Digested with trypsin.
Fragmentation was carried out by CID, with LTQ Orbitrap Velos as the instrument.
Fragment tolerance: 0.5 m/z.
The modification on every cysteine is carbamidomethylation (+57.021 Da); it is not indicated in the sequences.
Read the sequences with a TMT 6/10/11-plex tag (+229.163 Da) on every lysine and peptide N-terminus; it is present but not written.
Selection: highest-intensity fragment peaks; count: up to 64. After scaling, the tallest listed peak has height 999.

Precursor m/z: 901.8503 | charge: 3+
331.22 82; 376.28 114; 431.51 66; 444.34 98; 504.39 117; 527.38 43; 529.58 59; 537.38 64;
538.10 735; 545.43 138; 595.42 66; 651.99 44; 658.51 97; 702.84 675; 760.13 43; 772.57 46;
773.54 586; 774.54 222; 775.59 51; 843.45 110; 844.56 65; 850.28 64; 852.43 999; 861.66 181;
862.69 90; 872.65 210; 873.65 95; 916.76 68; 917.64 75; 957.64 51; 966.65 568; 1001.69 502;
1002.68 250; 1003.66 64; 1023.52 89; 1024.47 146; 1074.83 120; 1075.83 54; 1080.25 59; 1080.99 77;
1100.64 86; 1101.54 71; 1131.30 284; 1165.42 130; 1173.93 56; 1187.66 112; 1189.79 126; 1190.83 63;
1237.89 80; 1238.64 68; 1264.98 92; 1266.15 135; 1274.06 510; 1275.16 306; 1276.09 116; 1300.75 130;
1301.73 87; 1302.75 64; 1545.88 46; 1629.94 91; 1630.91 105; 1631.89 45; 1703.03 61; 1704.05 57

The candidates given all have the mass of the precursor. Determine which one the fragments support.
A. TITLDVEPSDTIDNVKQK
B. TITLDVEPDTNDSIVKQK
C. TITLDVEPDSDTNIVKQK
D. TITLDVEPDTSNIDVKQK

A, namely TITLDVEPSDTIDNVKQK.

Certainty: 0.99
Annotated peaks:
mz,ion
376.28,y1
504.39,y2
861.66,y3
431.51,y3++
1074.83,y5
538.10,y5++
1189.79,y6
595.42,y6++
651.99,y7++
702.84,y8++
760.13,y9++
1703.03,y11
852.43,y11++
916.76,y12++
1023.52,y14++
1080.25,y15++
1187.66,y17++
331.22,b1
444.34,b2
545.43,b3
658.51,b4
773.54,b5
1001.69,b7
1300.75,b10
1629.94,b13
1100.64,b16++
527.38,b3-H2O
872.65,b6 or b14++
774.54,b5 M+1
862.69,y3 M+1
1002.68,b7 M+1
1075.83,y5 M+1
1190.83,y6 M+1
1301.73,b10 M+1
1630.91,b13 M+1
1704.05,y11 M+1